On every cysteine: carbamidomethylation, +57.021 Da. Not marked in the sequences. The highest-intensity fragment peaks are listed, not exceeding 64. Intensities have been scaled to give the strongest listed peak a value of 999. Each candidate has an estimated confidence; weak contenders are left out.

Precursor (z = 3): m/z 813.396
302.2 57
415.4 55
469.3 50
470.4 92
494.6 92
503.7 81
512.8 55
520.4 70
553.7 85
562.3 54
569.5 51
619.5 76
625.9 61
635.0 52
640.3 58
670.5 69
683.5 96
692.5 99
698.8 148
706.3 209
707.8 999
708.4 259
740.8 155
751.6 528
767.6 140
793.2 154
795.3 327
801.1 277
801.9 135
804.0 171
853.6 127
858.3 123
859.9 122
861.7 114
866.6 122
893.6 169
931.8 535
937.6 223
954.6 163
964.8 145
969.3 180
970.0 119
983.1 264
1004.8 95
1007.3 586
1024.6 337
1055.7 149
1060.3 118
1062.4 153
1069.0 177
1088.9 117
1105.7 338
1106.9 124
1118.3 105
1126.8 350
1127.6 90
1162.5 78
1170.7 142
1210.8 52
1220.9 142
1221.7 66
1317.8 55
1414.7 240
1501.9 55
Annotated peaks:
302.2  y2+
415.4  y3+
562.3  y4+
619.5  y5+
706.3  y6+
853.6  y7+
1055.7  y9+
1170.7  y10+
1317.8  y11+
1414.7  y12+
707.8  y12++
1501.9  y13+
751.6  y13++
801.1  y14++
937.6  b8+
469.3  b8++
1024.6  b9+
512.8  b9++
635.0  b11++
1069.0  b19++
625.9  b11-H2O++
683.5  b12-H2O++
1060.3  b19-H2O++
692.5  b12++ or b6-NH3+
Call: QTK[Label:13C(6)15N(2)]EDVEVSPFDDSFSGFIFK[Label:13C(6)15N(2)]
Posterior probability: 99%
PTMs: a heavy SILAC label on K3 and a heavy SILAC label on K21
Chemical formula: C99[13C]12H160N20[15N]4O37
Bonds covered: 12 of 20
Protein: Peptide chain release factor 3 (prfC, A6QFN0)
Precursor neutral mass: 2437.166 Da

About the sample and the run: Sample: Staphylococcus aureus subsp. aureus str. Newman. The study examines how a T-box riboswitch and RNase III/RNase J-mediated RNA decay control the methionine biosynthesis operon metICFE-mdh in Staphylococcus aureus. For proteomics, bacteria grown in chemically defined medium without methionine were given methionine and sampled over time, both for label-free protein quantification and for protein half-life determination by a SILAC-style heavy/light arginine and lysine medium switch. The sample: strain: Newman; material: cells; medium: chemically defined medium without methionine; treatment: methionine addition after methionine deprivation; dose: 10 mM methionine. Proteolysis was carried out with trypsin. Fragments were measured at unit resolution, so match them within 0.5 m/z.